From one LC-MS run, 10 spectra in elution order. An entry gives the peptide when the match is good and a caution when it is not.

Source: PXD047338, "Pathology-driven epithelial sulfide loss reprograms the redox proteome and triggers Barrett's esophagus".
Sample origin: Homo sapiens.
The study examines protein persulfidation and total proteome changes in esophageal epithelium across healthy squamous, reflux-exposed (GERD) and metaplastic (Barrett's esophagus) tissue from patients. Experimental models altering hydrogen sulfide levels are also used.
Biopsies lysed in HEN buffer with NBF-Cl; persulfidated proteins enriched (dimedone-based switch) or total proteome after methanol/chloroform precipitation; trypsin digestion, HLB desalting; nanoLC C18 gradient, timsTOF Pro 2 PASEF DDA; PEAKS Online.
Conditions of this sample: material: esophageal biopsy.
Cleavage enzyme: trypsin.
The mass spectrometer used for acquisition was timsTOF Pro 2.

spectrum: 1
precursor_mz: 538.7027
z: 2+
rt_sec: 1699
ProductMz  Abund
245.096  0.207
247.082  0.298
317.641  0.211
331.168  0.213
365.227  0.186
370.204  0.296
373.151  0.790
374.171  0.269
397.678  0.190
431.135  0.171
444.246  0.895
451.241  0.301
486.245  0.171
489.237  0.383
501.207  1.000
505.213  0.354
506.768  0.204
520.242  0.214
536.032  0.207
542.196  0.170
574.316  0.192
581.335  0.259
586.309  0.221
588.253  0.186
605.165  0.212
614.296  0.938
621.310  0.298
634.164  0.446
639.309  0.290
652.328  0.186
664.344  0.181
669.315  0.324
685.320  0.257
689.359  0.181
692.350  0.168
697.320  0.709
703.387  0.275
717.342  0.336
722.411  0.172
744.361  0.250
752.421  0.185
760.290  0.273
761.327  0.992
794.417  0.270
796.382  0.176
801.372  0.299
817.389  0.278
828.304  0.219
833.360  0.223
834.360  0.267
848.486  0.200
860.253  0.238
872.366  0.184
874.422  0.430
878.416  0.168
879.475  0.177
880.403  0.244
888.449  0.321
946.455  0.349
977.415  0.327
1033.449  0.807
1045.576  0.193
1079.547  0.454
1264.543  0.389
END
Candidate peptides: none found

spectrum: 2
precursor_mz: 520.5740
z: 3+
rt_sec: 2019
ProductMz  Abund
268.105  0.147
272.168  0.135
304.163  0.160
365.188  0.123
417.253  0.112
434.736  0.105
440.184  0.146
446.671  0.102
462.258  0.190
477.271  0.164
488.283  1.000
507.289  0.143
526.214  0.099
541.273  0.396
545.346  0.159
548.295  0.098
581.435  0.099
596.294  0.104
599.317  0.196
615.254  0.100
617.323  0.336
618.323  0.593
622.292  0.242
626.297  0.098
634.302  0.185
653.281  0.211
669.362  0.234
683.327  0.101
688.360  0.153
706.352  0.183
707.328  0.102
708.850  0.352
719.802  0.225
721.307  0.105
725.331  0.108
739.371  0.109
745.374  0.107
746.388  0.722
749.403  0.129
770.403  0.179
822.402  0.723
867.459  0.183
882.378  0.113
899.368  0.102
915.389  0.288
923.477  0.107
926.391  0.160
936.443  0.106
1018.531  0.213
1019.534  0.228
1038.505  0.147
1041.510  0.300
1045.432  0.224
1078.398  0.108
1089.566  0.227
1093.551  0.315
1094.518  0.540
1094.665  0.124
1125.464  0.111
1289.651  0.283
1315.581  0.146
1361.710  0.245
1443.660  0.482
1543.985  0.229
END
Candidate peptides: no reliable match

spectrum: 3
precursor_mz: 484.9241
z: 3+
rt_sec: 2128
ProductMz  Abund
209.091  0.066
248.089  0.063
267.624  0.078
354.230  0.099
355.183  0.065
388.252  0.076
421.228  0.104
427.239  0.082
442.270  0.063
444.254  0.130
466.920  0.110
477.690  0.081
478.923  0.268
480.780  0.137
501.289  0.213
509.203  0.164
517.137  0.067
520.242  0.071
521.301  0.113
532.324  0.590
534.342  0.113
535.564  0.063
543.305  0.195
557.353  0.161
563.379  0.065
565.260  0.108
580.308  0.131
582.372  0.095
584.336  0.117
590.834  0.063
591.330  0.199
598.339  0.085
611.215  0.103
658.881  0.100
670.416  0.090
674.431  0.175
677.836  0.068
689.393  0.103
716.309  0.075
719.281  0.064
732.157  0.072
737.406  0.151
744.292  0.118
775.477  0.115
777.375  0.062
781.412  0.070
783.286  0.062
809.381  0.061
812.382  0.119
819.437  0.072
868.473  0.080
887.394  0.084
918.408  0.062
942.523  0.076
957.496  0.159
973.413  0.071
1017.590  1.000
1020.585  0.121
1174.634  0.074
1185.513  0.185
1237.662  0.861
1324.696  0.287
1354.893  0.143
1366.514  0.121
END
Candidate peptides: no reliable match

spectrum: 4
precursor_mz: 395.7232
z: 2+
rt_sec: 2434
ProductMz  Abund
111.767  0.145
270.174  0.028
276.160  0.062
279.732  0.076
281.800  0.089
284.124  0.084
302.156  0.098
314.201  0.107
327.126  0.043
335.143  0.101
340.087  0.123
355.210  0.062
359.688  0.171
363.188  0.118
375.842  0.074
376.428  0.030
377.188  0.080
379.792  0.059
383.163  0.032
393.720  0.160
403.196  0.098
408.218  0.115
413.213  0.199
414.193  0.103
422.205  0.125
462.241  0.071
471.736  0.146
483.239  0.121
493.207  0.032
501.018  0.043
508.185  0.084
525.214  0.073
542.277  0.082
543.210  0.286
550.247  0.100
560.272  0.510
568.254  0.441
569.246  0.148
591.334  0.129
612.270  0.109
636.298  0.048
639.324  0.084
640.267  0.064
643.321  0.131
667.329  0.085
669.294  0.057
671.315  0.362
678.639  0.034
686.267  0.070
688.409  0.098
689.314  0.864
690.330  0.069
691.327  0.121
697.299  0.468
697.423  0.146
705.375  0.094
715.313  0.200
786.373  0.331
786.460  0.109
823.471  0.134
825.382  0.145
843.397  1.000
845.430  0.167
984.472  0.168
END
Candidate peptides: not identified

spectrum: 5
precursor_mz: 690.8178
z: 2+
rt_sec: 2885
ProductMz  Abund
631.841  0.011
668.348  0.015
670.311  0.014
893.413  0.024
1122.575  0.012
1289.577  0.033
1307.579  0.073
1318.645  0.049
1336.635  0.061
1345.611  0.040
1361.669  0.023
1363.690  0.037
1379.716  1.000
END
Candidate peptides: unknown

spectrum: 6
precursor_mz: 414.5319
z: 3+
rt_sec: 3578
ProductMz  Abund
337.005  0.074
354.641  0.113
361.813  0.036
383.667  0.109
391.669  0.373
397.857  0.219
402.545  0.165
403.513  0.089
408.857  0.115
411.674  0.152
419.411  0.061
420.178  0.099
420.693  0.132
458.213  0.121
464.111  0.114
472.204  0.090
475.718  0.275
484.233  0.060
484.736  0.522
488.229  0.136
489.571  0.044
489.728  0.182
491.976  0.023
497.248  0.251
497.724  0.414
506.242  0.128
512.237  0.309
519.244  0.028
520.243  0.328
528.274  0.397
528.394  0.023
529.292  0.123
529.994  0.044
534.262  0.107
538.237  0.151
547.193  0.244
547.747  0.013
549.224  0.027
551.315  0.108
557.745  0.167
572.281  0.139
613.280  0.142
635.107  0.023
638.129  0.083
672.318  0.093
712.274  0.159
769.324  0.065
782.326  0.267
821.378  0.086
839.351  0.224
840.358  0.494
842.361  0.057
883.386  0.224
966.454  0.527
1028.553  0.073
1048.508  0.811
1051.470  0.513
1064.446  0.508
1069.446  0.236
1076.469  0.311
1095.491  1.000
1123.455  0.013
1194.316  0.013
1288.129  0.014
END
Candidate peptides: none found

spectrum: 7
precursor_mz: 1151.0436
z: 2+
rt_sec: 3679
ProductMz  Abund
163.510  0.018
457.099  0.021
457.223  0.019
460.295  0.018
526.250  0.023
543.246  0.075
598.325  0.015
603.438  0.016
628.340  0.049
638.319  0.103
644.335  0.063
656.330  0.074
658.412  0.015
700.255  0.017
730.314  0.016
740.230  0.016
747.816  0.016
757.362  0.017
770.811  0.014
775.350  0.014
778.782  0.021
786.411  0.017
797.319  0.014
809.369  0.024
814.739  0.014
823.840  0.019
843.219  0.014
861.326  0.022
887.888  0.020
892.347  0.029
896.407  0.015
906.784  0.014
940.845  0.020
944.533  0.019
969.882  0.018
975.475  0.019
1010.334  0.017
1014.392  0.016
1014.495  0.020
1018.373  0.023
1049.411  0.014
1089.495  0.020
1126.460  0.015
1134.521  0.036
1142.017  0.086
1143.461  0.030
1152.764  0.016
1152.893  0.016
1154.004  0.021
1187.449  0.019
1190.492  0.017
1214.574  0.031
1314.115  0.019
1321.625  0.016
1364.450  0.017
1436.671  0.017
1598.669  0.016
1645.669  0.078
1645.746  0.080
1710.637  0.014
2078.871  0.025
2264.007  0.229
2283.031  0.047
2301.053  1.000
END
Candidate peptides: not identified

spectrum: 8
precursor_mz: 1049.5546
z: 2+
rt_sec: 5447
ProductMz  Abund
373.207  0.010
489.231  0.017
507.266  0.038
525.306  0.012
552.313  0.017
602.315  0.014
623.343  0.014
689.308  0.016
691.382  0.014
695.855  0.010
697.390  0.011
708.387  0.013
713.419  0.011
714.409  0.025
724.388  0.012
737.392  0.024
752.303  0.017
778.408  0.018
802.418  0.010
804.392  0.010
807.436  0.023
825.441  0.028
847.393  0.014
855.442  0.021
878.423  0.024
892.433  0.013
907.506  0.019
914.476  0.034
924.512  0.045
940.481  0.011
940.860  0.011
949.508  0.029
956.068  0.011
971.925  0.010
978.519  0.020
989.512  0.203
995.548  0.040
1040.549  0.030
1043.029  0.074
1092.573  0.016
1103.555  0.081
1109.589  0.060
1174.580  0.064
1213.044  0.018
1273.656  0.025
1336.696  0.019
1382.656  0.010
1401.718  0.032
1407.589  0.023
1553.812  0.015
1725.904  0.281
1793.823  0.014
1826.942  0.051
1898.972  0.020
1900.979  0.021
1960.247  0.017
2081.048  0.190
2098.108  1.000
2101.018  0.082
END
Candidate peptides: not identified

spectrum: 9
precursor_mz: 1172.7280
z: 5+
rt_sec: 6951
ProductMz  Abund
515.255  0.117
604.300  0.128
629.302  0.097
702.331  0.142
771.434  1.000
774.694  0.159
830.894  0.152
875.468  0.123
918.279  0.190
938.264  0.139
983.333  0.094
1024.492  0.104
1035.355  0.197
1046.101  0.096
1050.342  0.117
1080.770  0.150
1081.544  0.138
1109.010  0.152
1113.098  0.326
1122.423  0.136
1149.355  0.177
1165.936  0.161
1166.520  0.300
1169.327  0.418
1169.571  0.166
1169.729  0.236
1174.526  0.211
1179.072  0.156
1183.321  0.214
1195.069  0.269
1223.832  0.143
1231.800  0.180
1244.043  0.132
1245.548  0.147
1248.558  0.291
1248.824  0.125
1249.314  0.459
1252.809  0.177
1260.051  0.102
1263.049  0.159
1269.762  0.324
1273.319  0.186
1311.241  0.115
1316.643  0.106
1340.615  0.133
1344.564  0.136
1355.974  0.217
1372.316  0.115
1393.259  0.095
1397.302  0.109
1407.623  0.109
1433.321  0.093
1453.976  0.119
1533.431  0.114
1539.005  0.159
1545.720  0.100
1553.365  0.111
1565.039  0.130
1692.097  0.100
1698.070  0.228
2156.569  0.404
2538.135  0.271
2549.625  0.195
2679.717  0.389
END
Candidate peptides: none found

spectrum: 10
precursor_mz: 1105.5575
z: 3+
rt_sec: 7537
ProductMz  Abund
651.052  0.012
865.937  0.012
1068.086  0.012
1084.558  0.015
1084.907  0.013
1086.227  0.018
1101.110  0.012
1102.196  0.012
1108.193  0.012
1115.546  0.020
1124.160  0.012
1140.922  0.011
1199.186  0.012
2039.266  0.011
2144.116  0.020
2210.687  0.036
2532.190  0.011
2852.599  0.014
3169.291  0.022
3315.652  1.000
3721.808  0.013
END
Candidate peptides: none found